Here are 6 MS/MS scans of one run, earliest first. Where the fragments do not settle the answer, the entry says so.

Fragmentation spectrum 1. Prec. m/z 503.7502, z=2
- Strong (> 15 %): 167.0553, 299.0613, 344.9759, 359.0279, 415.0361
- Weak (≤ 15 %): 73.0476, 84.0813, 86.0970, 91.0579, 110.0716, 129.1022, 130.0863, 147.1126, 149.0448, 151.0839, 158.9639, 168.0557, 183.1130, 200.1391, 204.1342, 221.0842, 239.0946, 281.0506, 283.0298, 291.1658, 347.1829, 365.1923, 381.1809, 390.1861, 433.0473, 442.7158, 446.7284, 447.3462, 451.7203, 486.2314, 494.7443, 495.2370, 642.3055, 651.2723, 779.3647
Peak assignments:
84.0813 → imm(K-NH3)
86.0970 → imm(L/I)
110.0716 → imm(H)
129.1022 → y1-H2O+
130.0863 → y1-NH3+
147.1126 → y1+
200.1391 → a2+
204.1342 → y2+
291.1658 → y3+
347.1829 → b3-H2O+
365.1923 → b3+
381.1809 → y7-H2O++
390.1861 → y7++
446.7284 → y8++
494.7443 → precursor-H2O++
495.2370 → precursor-NH3++
642.3055 → y6+
779.3647 → y7+
Suggested sequence: NLHSEISGK + a sodium ion in place of a proton (+21.982 Da) (site open)
Conf.: more likely than not
Measured neutral mass: 1005.486 Da

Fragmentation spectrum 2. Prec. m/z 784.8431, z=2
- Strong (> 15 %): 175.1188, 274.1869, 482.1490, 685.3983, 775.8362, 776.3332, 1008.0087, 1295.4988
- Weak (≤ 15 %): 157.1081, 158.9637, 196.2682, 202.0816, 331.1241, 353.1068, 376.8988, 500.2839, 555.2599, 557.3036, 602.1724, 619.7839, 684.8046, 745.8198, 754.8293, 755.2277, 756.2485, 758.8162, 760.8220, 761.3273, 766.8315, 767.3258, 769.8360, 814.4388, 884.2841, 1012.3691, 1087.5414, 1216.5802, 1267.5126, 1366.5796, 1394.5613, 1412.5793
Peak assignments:
157.1081 → y1-H2O+
175.1188 → y1+
202.0816 → b2+
274.1869 → y2+
353.1068 → b3+
482.1490 → b4+
500.2839 → y4+
557.3036 → y5+
685.3983 → y6+
775.8362 → precursor-H2O++
776.3332 → precursor-NH3++
814.4388 → y7+
884.2841 → b8+
1087.5414 → y10+
1216.5802 → y11+
1295.4988 → b12+
1366.5796 → a13+
1394.5613 → b13+
Suggested sequence: SNEEGSEEKGPEVR with a sodium ion in place of a proton (+21.982 Da) (unlocalised)
Conf.: highly likely
Measured neutral mass: 1567.672 Da

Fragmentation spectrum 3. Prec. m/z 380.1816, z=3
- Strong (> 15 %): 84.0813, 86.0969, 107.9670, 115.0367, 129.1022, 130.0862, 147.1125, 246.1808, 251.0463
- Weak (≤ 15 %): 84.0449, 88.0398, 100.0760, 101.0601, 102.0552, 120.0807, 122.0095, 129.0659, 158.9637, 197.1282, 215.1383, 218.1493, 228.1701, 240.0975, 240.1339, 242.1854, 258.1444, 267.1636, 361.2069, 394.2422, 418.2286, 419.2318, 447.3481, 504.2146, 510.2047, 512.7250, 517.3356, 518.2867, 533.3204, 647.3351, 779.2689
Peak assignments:
84.0449 → imm(E-H2O)
84.0813 → imm(K-NH3)
86.0969 → imm(L/I)
88.0398 → imm(D)
102.0552 → imm(E)
129.1022 → y1-H2O+
130.0862 → y1-NH3+
147.1125 → y1+
228.1701 → y2-H2O+
242.1854 → b2+
246.1808 → y2+
361.2069 → y3+
504.2146 → y8-NH3++
510.2047 → y4+
512.7250 → y8++
Suggested sequence: LKEQEC[+45.9877]DVK selected as M+1
Conf.: highly likely
Measured neutral mass: 1137.523 Da (M+1 peak)

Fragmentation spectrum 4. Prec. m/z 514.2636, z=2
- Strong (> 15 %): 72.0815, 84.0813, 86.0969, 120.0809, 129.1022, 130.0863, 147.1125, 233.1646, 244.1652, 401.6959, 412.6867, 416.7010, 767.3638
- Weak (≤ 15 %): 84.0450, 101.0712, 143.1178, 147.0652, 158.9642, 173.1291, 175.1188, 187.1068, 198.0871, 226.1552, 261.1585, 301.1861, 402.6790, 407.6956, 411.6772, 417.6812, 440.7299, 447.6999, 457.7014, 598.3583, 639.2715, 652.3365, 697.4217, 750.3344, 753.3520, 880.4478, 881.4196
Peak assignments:
84.0450 → imm(Q-NH3)
84.0813 → imm(K-NH3)
86.0969 → imm(L/I)
101.0712 → imm(Q)
120.0809 → imm(F)
129.1022 → y1-H2O+
130.0863 → y1-NH3+
147.1125 → y1+
233.1646 → a2+
261.1585 → b2+
440.7299 → y7++
750.3344 → y6-NH3+
753.3520 → b6+
767.3638 → y6+
880.4478 → y7+
Suggested sequence: FLDQNLQK plus a sodium ion in place of a proton (+21.982 Da), site not determined
Conf.: highly likely
Measured neutral mass: 1026.513 Da

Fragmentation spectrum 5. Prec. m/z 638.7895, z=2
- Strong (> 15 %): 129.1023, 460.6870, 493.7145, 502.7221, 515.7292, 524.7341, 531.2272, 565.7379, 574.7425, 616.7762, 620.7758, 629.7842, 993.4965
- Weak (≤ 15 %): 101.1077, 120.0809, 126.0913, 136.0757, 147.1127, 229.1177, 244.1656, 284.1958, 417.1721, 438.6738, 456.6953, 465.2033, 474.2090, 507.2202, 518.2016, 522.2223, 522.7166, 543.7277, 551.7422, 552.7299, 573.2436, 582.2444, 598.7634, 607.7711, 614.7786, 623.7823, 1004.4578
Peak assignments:
101.1077 → imm(K)
120.0809 → imm(F)
129.1023 → y1-H2O+
147.1127 → y1+
229.1177 → b2+
465.2033 → y8-H2O++
474.2090 → y8++
515.7292 → y9-H2O++
524.7341 → y9++
573.2436 → y10-H2O++
582.2444 → y10++
629.7842 → precursor-H2O++
Suggested sequence: LDTSEVVFNSK with a calcium ion in place of two protons (+37.947 Da) (unlocalised)
Conf.: less likely
Measured neutral mass: 1275.564 Da

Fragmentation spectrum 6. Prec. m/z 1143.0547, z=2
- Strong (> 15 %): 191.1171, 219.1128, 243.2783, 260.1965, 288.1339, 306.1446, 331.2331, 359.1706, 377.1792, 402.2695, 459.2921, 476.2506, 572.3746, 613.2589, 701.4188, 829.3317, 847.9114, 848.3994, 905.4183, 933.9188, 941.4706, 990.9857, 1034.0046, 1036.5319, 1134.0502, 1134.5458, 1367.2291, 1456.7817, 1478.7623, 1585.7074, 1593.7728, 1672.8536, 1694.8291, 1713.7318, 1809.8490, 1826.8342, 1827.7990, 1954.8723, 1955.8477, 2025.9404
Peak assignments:
191.1171 → a2+
219.1128 → b2+
260.1965 → y2+
288.1339 → b3-H2O+
306.1446 → b3+
331.2331 → y3+
359.1706 → b4-H2O+
377.1792 → b4+
402.2695 → y4+
459.2921 → y5+
476.2506 → b5+
572.3746 → y6+
701.4188 → y7+
829.3317 → b8+
847.9114 → y17++
1034.0046 → y21++
1134.0502 → precursor-H2O++
1134.5458 → precursor-NH3++
1456.7817 → y15+
1593.7728 → y16+
1694.8291 → y17+
1713.7318 → b17+
1809.8490 → y18+
1826.8342 → b18+
1954.8723 → b20+
Suggested sequence: AFSAVDTDGNGTINAQELGAALK, carrying a sodium ion in place of a proton (+21.982 Da) at an undetermined site
Conf.: highly likely
Measured neutral mass: 2284.095 Da

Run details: Digestion was done with trypsin. Which instrument and fragmentation? Q Exactive and HCD.